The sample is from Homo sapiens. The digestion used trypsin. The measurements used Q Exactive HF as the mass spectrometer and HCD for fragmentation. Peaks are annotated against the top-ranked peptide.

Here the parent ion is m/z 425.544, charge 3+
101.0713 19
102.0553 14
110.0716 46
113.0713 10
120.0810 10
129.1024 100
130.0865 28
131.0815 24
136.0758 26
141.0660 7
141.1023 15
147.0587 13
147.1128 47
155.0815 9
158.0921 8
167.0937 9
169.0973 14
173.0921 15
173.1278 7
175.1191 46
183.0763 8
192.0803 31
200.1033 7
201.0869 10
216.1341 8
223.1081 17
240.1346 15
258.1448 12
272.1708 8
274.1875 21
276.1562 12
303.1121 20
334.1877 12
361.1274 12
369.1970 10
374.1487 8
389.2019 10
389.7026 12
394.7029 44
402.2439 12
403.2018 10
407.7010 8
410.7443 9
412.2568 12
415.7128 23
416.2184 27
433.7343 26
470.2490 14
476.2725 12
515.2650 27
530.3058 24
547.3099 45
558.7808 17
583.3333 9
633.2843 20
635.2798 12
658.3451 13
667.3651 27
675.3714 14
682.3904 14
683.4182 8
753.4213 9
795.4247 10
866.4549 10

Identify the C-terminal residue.
It is arginine (R).

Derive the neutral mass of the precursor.
1273.610 Da, from (m/z − 1.00728) × 3.

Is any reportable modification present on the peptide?
Modified: yes (carbamidomethylation on the N-terminus).

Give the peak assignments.
- 175.1191: y1 +R
- 274.1875: y2 +V
- 402.2439: y3 +Q
- 530.3058: y4 +Q
- 667.3651: y5 +H
- 334.1877: y5++
- 795.4247: y6 +Q
- 866.4549: y7 +A
- 433.7343: y7++
- 515.2650: y8++ +Y
- 558.7808: y9++ +S
- 158.0921: y1-NH3
- 389.7026: y6-NH3++
- 131.0815: a1
- 101.0713: immonium Q
- 110.0716: immonium H
- 136.0758: immonium Y

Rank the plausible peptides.
[+57.0215]-TSYAQHQQVR
Confidence in the match: 85%

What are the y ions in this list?
y1, y2, y3, y4, y5, y6, y7, y8 and y9.

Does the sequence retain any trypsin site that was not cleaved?
None.

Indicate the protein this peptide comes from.
Small ribosomal subunit protein eS1 (RPS3A, P61247), residues 153 to 162.

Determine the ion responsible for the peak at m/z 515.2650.
The ion at m/z 515.2650 is y8++, corresponding to the last 8 residues (YAQHQQVR), charge 2+.